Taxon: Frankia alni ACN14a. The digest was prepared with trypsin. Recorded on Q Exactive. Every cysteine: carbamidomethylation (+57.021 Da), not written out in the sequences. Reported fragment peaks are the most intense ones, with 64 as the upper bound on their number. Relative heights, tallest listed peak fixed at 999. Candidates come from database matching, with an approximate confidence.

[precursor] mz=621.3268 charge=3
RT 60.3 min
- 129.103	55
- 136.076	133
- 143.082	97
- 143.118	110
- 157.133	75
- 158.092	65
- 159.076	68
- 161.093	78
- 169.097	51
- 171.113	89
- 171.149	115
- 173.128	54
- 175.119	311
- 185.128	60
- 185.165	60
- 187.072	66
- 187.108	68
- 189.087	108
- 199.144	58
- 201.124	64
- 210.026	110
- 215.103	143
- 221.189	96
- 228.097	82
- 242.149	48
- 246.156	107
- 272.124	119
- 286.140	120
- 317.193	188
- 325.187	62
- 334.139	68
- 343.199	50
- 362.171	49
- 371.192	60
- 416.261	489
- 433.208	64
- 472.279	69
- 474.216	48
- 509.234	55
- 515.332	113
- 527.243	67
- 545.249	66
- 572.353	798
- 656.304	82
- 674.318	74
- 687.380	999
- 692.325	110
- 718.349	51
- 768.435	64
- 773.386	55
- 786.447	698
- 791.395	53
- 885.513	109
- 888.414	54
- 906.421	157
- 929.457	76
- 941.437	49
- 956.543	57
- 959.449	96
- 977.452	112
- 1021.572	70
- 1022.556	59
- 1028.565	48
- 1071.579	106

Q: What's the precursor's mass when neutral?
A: Evaluating 3 × (m/z − 1.00728) gives 1860.959 Da.

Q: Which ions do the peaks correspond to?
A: y1 at 175.119, y2 at 246.156, y3 at 317.193, y4 at 416.261, y5 at 515.332, y6 at 572.353, y7 at 687.380, y8 at 786.447, y9 at 885.513, y10 at 956.543, y11 at 1071.579, b2 at 189.087, b5 at 474.216, b6 at 545.249, b7 at 692.325, b8 at 791.395, b9 at 906.421, b10 at 977.452, y1-17 at 158.092, y8-18 at 768.435, b3-18 at 228.097, b6-18 at 527.243, b7-18 at 674.318, b8-18 at 773.386, b9-18 at 888.414, b10-18 at 959.449, a2 at 161.093, AA internal at 143.082, GL-28 internal at 143.118, TG internal at 159.076, GL internal at 171.113, VV-28 internal at 171.149, DA internal at 187.072, VD-28 internal at 187.108, VV internal at 199.144, VD internal at 215.103, VAA internal at 242.149, VDG internal at 272.124, GLD internal at 286.140, DAF internal at 334.139, FVD internal at 362.171, VVDG internal at 371.192, DAFV internal at 433.208

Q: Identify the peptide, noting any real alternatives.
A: STGLDAFVDAVVDGVVAAR
Estimated probability: 0.99

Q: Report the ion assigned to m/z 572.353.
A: The ion y6 gives the peak at m/z 572.353; it corresponds to the last 6 residues (GVVAAR), charge 1+.